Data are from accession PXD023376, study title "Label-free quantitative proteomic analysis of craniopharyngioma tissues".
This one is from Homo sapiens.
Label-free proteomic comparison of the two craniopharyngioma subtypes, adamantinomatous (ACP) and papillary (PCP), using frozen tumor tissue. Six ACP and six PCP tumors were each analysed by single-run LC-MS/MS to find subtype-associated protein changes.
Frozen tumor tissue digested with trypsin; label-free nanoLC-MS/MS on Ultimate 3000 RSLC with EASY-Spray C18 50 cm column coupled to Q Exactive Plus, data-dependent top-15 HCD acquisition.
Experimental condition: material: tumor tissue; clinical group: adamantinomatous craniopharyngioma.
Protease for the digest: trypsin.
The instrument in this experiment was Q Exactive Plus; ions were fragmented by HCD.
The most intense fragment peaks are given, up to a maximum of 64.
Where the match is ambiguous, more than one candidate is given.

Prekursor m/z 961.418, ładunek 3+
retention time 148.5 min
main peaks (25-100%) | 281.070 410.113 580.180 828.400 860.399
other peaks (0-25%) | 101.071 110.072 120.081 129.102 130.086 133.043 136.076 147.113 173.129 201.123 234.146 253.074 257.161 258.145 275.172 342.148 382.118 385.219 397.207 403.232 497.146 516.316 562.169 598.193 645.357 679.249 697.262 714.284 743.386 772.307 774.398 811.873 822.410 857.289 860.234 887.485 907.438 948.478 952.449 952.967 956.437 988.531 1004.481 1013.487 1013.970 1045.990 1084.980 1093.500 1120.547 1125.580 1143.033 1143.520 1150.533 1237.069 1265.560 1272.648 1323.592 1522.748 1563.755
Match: C(+39.99)HESTVC(+57.02)PDYQSYFHTIEELQQK (confidence 0.75)
Observed mass: 2881.232 Da
Marked peaks: 101.071 [imm Q], 110.072 [imm H], 120.081 [imm F], 129.102 [y1-18], 130.086 [y1-17], 133.043 [imm C(cam)], 136.076 [imm Y], 147.113 [y1], 173.129 [int(TV-28)], 201.123 [int(TV)], 253.074 [a2], 257.161 [y2-18], 258.145 [y2-17], 275.172 [y2], 281.070 [b2], 382.118 [a3], 385.219 [y3-18], 403.232 [y3], 410.113 [b3], 497.146 [b4], 516.316 [y4], 580.180 [b5-18], 598.193 [b5], 645.357 [y5], 679.249 [b6-18], 697.262 [b6], 774.398 [y6], 857.289 [b7], 887.485 [y7], 907.438 [y14(2+)], 956.437 [y15-17(2+)], 988.531 [y8], 1004.481 [y16-18(2+)], 1013.487 [y16(2+)], 1084.980 [y17-17(2+)], 1093.500 [y17(2+)], 1125.580 [y9], 1143.033 [y18(2+)], 1237.069 [y20(2+)], 1272.648 [y10], 1522.748 [y12]